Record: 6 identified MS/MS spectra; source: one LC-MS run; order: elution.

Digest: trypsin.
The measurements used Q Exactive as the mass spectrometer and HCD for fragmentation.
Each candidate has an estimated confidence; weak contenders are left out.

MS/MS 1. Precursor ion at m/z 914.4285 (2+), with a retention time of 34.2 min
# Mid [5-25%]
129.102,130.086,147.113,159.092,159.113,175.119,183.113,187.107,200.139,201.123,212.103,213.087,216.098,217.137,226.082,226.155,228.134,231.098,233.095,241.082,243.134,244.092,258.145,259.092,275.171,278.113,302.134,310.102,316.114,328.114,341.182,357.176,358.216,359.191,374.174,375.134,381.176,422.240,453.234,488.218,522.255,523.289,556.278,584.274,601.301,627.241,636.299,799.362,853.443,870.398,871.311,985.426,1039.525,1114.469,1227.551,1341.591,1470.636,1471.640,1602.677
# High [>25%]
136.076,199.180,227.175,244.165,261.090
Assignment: EESVDDIWTQTTFQK as its M+1 isotope
Confidence in the match: 90%
Modified residues: none
Elemental formula: C80H119N19O30
Assignments: 129.102 [y(1)-H2O] | 130.086 [y(1)-NH3] | 147.113 [y(1)] | 159.092 [imm W] | 231.098 [a(2)] | 241.082 [b(2)-H2O] | 258.145 [y(2)-NH3] | 259.092 [b(2)] | 275.171 [y(2)] | 328.114 [b(3)-H2O] | 422.240 [y(3)] | 523.289 [y(4)] | 853.443 [y(7)] | 1039.525 [y(8)]

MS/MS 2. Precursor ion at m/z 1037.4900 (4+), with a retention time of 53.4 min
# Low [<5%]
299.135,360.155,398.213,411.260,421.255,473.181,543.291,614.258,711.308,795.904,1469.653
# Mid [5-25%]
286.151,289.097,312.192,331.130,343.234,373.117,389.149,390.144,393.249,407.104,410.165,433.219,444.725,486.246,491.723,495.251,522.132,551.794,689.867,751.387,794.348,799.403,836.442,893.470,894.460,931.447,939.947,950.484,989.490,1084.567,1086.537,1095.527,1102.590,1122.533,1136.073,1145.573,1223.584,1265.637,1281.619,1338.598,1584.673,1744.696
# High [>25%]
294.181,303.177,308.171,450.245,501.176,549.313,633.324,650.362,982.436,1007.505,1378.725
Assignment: GHILSGWHTIYLPDC[+57.0215]QPLTVLC[+57.0215]DMDTDGGGWTVFQR as its M+1 isotope
Confidence in the match: 99%
Modified residues: carbamidomethylation on C15 and carbamidomethylation on C22
Elemental formula: C184H273N49O55S3
Assignments: 286.151 [y(2)-NH3] | 289.097 [int C[+57.0215]Q] | 294.181 [int PLT-H2O] | 303.177 [y(2)] | 308.171 [b(3)] | 312.192 [int PLT] | 373.117 [int PDC[+57.0215]] | 389.149 [int LC[+57.0215]D] | 407.104 [int C[+57.0215]DM] | 411.260 [int PLTV] | 421.255 [b(4)] | 433.219 [y(3)-NH3] | 444.725 [b(8)(2+)] | 450.245 [y(3)] | 486.246 [b(9)-H2O(2+)] | 495.251 [b(9)(2+)] | 501.176 [int PDC[+57.0215]Q] | 522.132 [int C[+57.0215]DMD] | 549.313 [y(4)] | 551.794 [b(10)(2+)] | 633.324 [b(11)(2+)] | 650.362 [y(5)] | 689.867 [b(12)(2+)] | 711.308 [int PDC[+57.0215]QPL] | 751.387 [b(7)] | 795.904 [b(14)(2+)] | 836.442 [y(6)] | 893.470 [y(7)] | 931.447 [b(16)-NH3(2+)] | 939.947 [b(16)(2+)] | 950.484 [y(8)] | 989.490 [b(9)] | 1007.505 [y(9)] | 1084.567 [b(10)-H2O] | 1086.537 [b(19)-H2O(2+)] | 1102.590 [b(10)] | 1122.533 [y(10)] | 1136.073 [b(20)-H2O(2+)] | 1223.584 [y(11)] | 1265.637 [b(11)] | 1338.598 [y(12)] | 1378.725 [b(12)] | 1469.653 [y(13)] | 1584.673 [y(14)] | 1744.696 [y(15)]

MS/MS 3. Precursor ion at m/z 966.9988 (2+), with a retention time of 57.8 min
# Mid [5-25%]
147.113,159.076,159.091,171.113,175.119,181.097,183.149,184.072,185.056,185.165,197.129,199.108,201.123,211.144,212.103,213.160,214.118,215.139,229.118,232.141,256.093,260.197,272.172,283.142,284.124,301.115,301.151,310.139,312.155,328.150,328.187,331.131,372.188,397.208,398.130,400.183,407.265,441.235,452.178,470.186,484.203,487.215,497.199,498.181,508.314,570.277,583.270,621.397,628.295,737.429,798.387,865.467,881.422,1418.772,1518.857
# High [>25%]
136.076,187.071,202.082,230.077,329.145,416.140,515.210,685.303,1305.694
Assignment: DANN[+0.9840]VLPTEIEDITFLK
Confidence in the match: 90%
Lower-ranked matches: DAN[+0.9840]NVLPTEIEDITFLK [10%]
Modified residues: deamidation on N4
Elemental formula: C86H137N19O31
Precursor error: +5.3 ppm
Assignments (first sequence): 147.113 [y(1)] | 159.076 [a(2)] | 187.071 [b(2)] | 260.197 [y(2)] | 301.115 [b(3)] | 310.139 [int PTE-H2O] | 328.150 [int PTE] | 328.187 [int N[+0.9840]VL] | 329.145 [int NN[+0.9840]V] | 398.130 [b(4)-H2O] | 400.183 [int ANN[+0.9840]V] | 407.265 [y(3)] | 416.140 [b(4)] | 441.235 [int LPTE] | 487.215 [a(5)] | 497.199 [b(5)-H2O] | 498.181 [b(5)-NH3] | 508.314 [y(4)] | 515.210 [b(5)] | 570.277 [int PTEIE] | 621.397 [y(5)] | 628.295 [b(6)] | 685.303 [int PTEIED] | 865.467 [y(7)] | 1305.694 [y(11)] | 1418.772 [y(12)]

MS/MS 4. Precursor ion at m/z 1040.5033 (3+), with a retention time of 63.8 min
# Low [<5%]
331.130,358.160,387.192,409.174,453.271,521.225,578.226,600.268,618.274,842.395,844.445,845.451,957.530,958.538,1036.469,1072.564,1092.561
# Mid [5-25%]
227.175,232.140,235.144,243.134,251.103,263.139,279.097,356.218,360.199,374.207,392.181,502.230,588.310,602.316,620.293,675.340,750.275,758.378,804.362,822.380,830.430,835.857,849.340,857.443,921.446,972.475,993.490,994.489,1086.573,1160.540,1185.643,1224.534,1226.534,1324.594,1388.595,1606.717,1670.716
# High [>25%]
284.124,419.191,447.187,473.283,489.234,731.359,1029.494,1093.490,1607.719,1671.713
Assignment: ILEPIYDLEVYVPADYMGDVM[+15.9949]SDLQGR as its M+2 isotope
Confidence in the match: 99%
Modified residues: oxidation on M21
Elemental formula: C139H213N31O46S2
Assignments: 227.175 [b(2)] | 232.140 [y(2)] | 284.124 [int PAD] | 356.218 [b(3)] | 358.160 [int DLE] | 360.199 [y(3)] | 374.207 [int PIY] | 392.181 [int IYD] | 447.187 [int PADY] | 453.271 [b(4)] | 473.283 [y(4)] | 489.234 [int PIYD] | 521.225 [int YDLE] | 578.226 [int PADYM] | 588.310 [y(5)] | 602.316 [int PIYDL] | 675.340 [y(6)] | 731.359 [int PIYDLE] | 758.378 [y(7)-CH4SO] | 804.362 [y(7)-H2O] | 822.380 [y(7)] | 835.857 [y(15)(2+)] | 844.445 [b(7)] | 845.451 [b(7) M+1] | 857.443 [y(8)-CH4SO] | 921.446 [y(8)] | 957.530 [b(8)] | 958.538 [b(8) M+1] | 972.475 [y(9)-CH4SO] | 1029.494 [y(10)-CH4SO] | 1036.469 [y(9)] | 1086.573 [b(9)] | 1093.490 [y(10)] | 1160.540 [y(11)-CH4SO] | 1185.643 [b(10)] | 1224.534 [y(11)] | 1324.594 [y(23)-NH3(2+)] | 1606.717 [y(15)-CH4SO] | 1607.719 [y(15)-CH4SO M+1] | 1670.716 [y(15)] | 1671.713 [y(15) M+1]

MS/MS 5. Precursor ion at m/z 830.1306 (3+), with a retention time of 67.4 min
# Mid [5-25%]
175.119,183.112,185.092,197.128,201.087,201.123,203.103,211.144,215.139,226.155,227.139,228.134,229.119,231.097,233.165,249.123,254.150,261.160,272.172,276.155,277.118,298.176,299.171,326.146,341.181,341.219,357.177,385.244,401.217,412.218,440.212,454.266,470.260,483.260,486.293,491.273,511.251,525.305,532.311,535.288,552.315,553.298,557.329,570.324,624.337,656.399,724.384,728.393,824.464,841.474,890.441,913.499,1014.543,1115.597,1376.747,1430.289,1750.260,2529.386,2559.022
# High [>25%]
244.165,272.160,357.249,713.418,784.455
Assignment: SALLNAASISALFLTTEAGVAELPK as its M+1 isotope
Confidence in the match: 98%
Modified residues: none
Elemental formula: C112H187N27O36
Assignments: 183.112 [int SI-H2O] | 185.092 [int TT-H2O] | 197.128 [int LT-H2O] | 201.087 [int EA] | 201.123 [int SI] | 203.103 [int TT] | 211.144 [int LP] | 215.139 [int LT] | 226.155 [y(2)-H2O] | 227.139 [y(2)-NH3] | 228.134 [int LN] | 231.097 [int TE] | 233.165 [int LF-CO] | 244.165 [y(2)] | 254.150 [b(3)-H2O] | 261.160 [int LF] | 272.160 [b(3)] | 299.171 [int LNA] | 341.219 [int LLN] | 357.177 [int EAGV] | 357.249 [y(3)] | 385.244 [b(4)] | 486.293 [y(4)] | 552.315 [b(6)-H2O] | 553.298 [b(6)-NH3] | 557.329 [y(5)] | 570.324 [b(6)] | 624.337 [b(7)-NH3] | 656.399 [y(6)] | 713.418 [y(7)] | 728.393 [b(8)] | 784.455 [y(8)] | 841.474 [b(9)] | 913.499 [y(9)] | 1014.543 [y(10)] | 1115.597 [y(11)]

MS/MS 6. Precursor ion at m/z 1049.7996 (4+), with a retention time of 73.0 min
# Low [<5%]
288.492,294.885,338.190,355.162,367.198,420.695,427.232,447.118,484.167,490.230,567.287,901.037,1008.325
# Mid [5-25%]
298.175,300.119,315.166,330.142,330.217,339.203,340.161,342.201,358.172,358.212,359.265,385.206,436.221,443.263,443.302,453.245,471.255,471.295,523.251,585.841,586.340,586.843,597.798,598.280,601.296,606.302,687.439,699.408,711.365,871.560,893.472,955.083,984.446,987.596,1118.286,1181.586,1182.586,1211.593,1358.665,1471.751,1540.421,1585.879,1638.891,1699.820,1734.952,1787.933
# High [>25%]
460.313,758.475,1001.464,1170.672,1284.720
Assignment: GVNSINSSNQPLFILDGSPISSSFFSTLNPSDIANITVLK as its M+2 isotope
Confidence in the match: 90%
Modified residues: none
Elemental formula: C187H297N47O62
Assignments: 298.175 [int SPI] | 300.119 [int PSD] | 315.166 [int NSI] | 330.142 [int SNQ] | 339.203 [int QPL] | 340.161 [b(4)-H2O] | 342.201 [int ILD] | 358.172 [b(4)] | 358.212 [int PLF] | 359.265 [y(3)] | 385.206 [int SPIS] | 443.263 [a(5)] | 453.245 [b(5)-H2O] | 460.313 [y(4)] | 471.255 [b(5)] | 471.295 [int PLFI] | 567.287 [b(6)-H2O] | 585.841 [y(11)(2+)] | 586.340 [y(11)(2+) M+1] | 586.843 [y(11)(2+) M+2] | 598.280 [int PSDIAN] | 687.439 [y(6)] | 699.408 [y(13)(2+)] | 758.475 [y(7)] | 871.560 [y(8)] | 984.446 [b(10)-NH3] | 1001.464 [b(10)] | 1170.672 [y(11)] | 1211.593 [b(12)] | 1284.720 [y(12)] | 1358.665 [b(13)] | 1471.751 [b(14)] | 1585.879 [y(15)]